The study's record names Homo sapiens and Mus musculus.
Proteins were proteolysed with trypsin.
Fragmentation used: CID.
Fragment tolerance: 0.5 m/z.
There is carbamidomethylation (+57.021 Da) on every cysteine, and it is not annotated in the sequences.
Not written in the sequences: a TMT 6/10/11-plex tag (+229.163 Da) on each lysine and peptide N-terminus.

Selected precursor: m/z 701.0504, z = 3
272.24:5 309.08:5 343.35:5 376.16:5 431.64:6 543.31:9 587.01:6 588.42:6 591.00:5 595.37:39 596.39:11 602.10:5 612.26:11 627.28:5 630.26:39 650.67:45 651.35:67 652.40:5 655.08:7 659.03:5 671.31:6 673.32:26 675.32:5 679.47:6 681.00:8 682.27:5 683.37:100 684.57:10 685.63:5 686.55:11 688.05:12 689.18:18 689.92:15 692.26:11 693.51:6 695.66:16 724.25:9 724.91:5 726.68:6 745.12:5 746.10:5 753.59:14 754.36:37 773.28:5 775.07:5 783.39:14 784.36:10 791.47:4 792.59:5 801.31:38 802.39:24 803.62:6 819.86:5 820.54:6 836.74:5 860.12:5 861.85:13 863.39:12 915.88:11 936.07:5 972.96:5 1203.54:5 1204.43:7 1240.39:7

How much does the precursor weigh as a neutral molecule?
2100.129 Da; that is (m/z − 1.00728) times 3.

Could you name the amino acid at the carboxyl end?
Arginine, written R.

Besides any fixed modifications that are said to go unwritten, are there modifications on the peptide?
No reportable modification.

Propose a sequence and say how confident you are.
DIETLPPNMHEPIIPR [confident]

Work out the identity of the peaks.
272.24 [y_2]; 595.37 [y_5]; 596.39 [y_5 M+1]; 602.10 [y_10++]; 650.67 [y_11++]; 688.05 [b_4]; 689.18 [b_10++]; 724.25 [y_6]; 754.36 [b_11++]; 783.39 [b_5-H2O]; 801.31 [b_5]; 915.88 [b_14++]; 1203.54 [y_10]; 1240.39 [b_9]

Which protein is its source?
WD repeat and FYVE domain-containing protein 3 (WDFY3, Q8IZQ1, Homo sapiens), residues 2578 to 2593 (shared; other genes: 1).

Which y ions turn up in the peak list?
y2, y5, y6, y10 and y11.

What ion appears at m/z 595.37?
The m/z 595.37 peak is y_5, meaning the last 5 residues (PIIPR), charge 1+.